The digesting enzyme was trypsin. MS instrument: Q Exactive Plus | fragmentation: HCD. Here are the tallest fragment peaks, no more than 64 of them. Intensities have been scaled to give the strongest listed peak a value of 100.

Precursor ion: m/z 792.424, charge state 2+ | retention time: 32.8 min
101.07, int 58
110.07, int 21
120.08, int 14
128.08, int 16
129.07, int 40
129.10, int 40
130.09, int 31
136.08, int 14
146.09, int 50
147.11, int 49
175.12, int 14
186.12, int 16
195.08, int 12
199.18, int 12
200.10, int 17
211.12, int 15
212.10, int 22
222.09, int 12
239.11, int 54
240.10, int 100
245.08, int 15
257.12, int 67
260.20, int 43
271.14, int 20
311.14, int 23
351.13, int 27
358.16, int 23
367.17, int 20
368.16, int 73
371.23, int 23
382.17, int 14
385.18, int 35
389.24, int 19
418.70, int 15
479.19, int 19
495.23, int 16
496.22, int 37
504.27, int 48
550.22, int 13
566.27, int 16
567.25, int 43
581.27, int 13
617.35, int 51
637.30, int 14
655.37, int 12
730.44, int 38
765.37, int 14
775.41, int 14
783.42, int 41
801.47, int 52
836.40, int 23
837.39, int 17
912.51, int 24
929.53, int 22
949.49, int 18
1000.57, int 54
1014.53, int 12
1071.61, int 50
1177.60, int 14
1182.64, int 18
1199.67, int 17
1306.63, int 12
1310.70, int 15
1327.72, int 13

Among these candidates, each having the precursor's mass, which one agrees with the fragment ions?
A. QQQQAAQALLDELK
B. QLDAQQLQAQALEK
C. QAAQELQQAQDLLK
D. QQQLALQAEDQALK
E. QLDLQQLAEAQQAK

QQQQAAQALLDELK, candidate A. Matched ions (b and y): 14 for A, 2 for B, 4 for C, 6 for D and 1 for E.

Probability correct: 0.99
Peak identities: 101.07 is a(1)+ | 129.10 is y(1)-H2O+ | 130.09 is y(1)-NH3+ | 147.11 is y(1)+ | 200.10 is int QA | 239.11 is b(2)-H2O+ | 240.10 is b(2)-NH3+ | 245.08 is int DE | 257.12 is b(2)+ | 260.20 is y(2)+ | 271.14 is int QAA | 358.16 is int LDE | 367.17 is b(3)-H2O+ | 368.16 is b(3)-NH3+ | 371.23 is y(3)-H2O+ | 385.18 is b(3)+ | 389.24 is y(3)+ | 495.23 is b(4)-H2O+ | 496.22 is b(4)-NH3+ | 504.27 is y(4)+ | 566.27 is b(5)-H2O+ | 567.25 is b(5)-NH3+ | 617.35 is y(5)+ | 637.30 is b(6)-H2O+ | 730.44 is y(6)+ | 765.37 is b(7)-H2O+ | 783.42 is parent-H2O++ | 801.47 is y(7)+ | 836.40 is b(8)-H2O+ | 837.39 is b(8)-NH3+ | 912.51 is y(8)-NH3+ | 929.53 is y(8)+ | 949.49 is b(9)-H2O+ | 1000.57 is y(9)+ | 1071.61 is y(10)+ | 1177.60 is b(11)-H2O+ | 1182.64 is y(11)-NH3+ | 1199.67 is y(11)+ | 1306.63 is b(12)-H2O+ | 1310.70 is y(12)-NH3+ | 1327.72 is y(12)+